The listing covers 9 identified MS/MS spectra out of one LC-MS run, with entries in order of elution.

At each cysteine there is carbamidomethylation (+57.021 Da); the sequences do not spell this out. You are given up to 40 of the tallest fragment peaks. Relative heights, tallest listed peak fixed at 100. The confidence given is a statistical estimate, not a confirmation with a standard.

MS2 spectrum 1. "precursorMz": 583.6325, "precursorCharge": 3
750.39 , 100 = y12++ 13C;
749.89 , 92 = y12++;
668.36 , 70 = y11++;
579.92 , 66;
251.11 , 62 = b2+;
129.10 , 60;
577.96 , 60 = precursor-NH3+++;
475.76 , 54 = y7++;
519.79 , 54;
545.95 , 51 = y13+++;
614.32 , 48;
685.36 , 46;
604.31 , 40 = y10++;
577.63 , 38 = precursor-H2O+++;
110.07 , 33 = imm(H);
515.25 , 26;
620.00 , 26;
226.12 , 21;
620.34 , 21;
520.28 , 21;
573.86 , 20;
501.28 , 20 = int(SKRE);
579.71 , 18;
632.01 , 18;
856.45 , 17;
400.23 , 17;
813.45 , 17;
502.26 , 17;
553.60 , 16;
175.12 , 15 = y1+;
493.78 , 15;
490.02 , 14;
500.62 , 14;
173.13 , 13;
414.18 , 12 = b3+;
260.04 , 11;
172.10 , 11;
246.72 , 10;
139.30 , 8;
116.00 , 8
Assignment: (ac)-AHYKAADSKREQFR
Probability correct: 0.90
Species: Homo sapiens; Observed mass: 1747.876 Da

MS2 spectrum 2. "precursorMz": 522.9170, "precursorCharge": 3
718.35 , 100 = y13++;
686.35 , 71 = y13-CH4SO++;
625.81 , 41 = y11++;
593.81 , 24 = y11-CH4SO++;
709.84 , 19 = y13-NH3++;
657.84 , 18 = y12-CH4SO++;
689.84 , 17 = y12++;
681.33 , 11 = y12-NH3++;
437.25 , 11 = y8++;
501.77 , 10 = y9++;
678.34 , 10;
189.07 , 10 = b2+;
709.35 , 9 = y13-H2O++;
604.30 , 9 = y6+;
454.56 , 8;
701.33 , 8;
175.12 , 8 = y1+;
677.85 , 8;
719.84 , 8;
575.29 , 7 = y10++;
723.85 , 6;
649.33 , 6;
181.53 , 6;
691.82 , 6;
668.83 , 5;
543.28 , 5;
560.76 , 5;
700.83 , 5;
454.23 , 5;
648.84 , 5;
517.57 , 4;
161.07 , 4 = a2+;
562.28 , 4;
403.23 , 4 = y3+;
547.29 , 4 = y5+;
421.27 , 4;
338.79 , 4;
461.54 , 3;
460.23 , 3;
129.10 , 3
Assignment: MGQTM(ox)ERIGSGVER
Probability correct: 0.99
Species: Homo sapiens; Observed mass: 1565.729 Da

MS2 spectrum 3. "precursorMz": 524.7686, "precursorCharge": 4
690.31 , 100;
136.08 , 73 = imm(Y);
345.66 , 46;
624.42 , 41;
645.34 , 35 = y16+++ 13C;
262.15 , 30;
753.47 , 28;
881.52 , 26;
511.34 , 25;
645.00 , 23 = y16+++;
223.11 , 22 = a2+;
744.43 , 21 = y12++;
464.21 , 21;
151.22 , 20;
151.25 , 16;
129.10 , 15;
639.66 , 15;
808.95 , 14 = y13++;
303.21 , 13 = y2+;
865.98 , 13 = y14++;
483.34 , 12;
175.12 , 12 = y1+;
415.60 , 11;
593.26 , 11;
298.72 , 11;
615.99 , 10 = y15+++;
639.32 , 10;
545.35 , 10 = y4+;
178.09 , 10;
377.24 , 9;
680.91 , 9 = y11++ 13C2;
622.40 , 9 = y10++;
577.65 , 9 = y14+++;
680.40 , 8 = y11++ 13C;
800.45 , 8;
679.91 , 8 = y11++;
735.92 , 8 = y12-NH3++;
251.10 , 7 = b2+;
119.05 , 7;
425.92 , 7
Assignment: YSDNEEDSKIELKLEKR
Probability correct: 0.99
Species: Homo sapiens; Observed mass: 2095.045 Da
Probably mixed in: LRQLLEQPESDSR [z=3] - y2+ 262.15, y4+ 464.21, b4+ 511.34, b5+ 624.42, y6+ 690.31, b6+ 753.47, b7+ 881.52

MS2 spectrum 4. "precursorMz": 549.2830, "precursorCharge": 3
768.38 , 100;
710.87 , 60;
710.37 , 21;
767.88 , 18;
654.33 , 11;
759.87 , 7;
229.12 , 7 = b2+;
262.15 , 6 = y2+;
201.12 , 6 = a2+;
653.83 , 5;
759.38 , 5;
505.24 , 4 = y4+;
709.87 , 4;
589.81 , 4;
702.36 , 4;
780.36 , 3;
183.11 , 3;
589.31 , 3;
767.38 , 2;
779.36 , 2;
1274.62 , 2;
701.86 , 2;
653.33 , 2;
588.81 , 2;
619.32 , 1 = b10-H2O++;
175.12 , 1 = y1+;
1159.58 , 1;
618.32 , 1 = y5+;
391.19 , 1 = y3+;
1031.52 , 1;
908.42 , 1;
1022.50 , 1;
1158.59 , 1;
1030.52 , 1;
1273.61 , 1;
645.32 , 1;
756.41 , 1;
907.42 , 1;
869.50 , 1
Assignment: IDLERLQCLNESR
Probability correct: 0.90
Species: Homo sapiens; Observed mass: 1644.827 Da

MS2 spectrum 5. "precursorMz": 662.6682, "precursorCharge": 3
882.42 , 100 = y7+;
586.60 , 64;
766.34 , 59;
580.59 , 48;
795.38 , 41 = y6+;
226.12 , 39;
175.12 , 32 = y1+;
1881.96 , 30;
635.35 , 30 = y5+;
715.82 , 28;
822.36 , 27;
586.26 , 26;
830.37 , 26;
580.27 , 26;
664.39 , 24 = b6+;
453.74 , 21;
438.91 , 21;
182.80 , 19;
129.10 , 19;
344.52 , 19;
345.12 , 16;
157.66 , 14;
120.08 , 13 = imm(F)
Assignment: LAKGFFPGSAQSCEAFLR
Probability correct: 0.90
Species: Homo sapiens; Observed mass: 1984.983 Da

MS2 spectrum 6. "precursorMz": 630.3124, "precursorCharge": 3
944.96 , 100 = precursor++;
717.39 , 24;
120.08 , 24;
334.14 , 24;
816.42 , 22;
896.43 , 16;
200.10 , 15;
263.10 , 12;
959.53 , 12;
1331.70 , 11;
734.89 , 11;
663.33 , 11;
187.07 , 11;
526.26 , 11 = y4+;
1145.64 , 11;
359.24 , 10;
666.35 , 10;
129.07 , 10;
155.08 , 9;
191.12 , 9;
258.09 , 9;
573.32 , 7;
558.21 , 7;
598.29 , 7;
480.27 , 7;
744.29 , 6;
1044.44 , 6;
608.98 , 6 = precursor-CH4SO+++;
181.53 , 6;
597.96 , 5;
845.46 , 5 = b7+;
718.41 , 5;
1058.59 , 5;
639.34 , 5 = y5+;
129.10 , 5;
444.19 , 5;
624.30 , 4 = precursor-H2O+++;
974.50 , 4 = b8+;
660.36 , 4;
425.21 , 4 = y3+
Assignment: GNYRQLLEEM(ox)LTSYR
Probability correct: 0.90
Species: Homo sapiens; Observed mass: 1887.915 Da
Probably mixed in: AGAFDAVPCYHWSVGGKGSVDLAR [z=4] - b2+ 129.07, b3+ 200.10, y3+ 359.24, y6+ 660.36, y7+ 717.39, y10+ 959.53, y11+ 1058.59, y13+ 1331.70

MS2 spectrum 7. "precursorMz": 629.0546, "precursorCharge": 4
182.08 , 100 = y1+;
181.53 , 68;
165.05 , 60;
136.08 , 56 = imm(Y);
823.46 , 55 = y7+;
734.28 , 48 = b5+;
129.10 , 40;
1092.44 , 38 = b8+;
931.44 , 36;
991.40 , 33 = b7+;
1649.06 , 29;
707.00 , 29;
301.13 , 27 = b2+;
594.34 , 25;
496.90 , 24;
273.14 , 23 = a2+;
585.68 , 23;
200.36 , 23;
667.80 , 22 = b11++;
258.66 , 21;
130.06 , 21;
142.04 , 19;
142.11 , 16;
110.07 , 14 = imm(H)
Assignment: HYCLCWATKGGNELGLKEITY
Probability correct: 0.90
Species: Homo sapiens; Observed mass: 2512.189 Da

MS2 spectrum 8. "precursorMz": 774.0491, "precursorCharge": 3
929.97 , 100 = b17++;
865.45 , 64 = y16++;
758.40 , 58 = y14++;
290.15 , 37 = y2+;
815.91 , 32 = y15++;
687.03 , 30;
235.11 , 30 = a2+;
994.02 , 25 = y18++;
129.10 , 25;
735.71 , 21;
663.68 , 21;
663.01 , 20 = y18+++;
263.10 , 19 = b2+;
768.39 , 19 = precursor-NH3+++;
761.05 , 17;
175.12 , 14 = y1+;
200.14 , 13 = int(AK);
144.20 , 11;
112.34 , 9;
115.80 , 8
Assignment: DFAKEVDGLLRIGAVNCGDDR
Probability correct: 0.90
Species: Homo sapiens; Observed mass: 2319.125 Da

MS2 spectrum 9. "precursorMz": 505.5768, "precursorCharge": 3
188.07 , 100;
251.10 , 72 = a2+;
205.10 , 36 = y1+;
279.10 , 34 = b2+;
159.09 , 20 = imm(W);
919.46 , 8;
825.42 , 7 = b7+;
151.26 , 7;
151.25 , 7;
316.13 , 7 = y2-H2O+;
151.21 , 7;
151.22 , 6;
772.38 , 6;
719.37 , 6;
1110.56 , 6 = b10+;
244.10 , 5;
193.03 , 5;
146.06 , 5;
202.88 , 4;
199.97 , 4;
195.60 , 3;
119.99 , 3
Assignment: DYIFSKAIGDAEW
Probability correct: 0.90
Species: Homo sapiens; Observed mass: 1513.709 Da

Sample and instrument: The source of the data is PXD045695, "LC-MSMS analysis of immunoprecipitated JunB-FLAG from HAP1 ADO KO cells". The sample was sourced from Homo sapiens. Flag-Trap immunoprecipitation of JUNB-FLAG, on-bead reduction (DTT), alkylation (chloroacetamide), overnight Arg-C digestion, C18 desalting; nanoLC (Ultimate 3000, EASY-spray) coupled to Orbitrap Eclipse, label-free DDA. Sample conditions: strain: HAP1; material: cells; genotype: ADO knockout, transfected with JUNB-FLAG plasmid; health: chronic myelogenous leukemia derived cell line; treatment: non-targeting control siRNA; dose: 25 nM siRNA; medium: IMDM; extract: JUNB-FLAG immunoprecipitation (Flag-Trap), Arg-C digest. Measured on Orbitrap Eclipse (HCD).